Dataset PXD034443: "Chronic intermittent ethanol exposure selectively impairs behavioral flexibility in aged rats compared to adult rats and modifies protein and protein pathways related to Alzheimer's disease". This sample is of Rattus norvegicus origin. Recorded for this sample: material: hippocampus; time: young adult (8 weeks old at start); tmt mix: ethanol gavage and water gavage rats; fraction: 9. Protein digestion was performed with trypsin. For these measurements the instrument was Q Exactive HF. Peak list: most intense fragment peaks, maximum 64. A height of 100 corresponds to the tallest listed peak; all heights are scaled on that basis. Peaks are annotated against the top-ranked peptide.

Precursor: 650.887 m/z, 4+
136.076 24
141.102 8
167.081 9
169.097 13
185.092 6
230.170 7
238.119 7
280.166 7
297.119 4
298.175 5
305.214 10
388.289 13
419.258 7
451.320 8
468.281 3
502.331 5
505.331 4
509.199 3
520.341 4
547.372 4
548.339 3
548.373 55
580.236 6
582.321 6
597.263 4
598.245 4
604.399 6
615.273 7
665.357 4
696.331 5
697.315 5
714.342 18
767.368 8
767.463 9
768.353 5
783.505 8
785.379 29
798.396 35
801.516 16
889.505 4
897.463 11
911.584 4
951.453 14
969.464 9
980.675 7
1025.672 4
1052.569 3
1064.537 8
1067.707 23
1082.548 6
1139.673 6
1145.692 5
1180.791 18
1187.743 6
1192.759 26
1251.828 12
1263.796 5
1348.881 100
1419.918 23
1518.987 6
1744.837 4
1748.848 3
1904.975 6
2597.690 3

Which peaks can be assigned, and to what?
y1 = 451.32; y2 = 548.37; y3 = 980.68; y4 = 1067.71; y5 = 1180.79; y6 = 1251.83; y7 = 1348.88; y8 = 1419.92; y9 = 1518.99; b6 = 615.27; b7 = 714.34; b8 = 785.38; b10 = 969.46; b11 = 1082.55; b3-NH3 = 297.12; b6-H2O = 597.26; b6-NH3 = 598.25; b7-H2O = 696.33; b7-NH3 = 697.32; b8-H2O = 767.37; b8-NH3 = 768.35; b10-H2O = 951.45; b11-H2O = 1064.54; int AP-CO = 141.10; int PS-H2O = 167.08; int AP = 169.10; int PS = 185.09; int PSL-H2O = 280.17; int PSL = 298.18; int PSLVA = 468.28; int SK[+304.2071]-H2O = 502.33; int SK[+304.2071] = 520.34; int PALSK[+304.2071] = 801.52; tag ion = 305.21

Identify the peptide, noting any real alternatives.
QGQETAVAPSLVAPALSK[+304.2071]PK[+304.2071]
How sure: 0.99
Other contenders: -